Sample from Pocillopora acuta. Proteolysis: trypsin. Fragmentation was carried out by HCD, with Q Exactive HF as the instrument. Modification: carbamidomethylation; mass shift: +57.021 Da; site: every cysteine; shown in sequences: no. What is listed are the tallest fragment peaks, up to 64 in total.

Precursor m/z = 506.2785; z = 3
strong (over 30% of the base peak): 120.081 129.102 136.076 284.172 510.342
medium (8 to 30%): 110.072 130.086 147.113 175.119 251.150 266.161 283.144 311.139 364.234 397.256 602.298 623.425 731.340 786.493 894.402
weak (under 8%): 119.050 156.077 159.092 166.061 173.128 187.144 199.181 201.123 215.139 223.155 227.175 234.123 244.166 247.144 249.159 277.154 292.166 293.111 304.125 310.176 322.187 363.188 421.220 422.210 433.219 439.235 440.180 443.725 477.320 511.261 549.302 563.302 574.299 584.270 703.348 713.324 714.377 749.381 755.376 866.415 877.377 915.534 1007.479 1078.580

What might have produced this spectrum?
KYFYEYILLHK (prob. 0.99)

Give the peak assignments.
147.113 = y1; 284.172 = y2; 397.256 = y3; 510.342 = y4; 623.425 = y5; 786.493 = y6; 915.534 = y7; 292.166 = b2; 439.235 = b3; 602.298 = b4; 731.340 = b5; 894.402 = b6; 1007.479 = b7; 129.102 = y1-H2O; 130.086 = y1-NH3; 266.161 = y2-H2O; 421.220 = b3-H2O; 422.210 = b3-NH3; 713.324 = b5-H2O; 877.377 = b6-NH3; 574.299 = a4; 703.348 = a5; 199.181 = internal IL-CO; 223.155 = internal LH-CO; 227.175 = internal IL; 249.159 = internal YI-CO; 251.150 = internal LH; 277.154 = internal YI; 283.144 = internal YF-CO; 293.111 = internal YE; 311.139 = internal YF; 364.234 = internal LLH; 440.180 = internal FYE; 477.320 = internal ILLH; 110.072 = H immonium; 120.081 = F immonium; 136.076 = Y immonium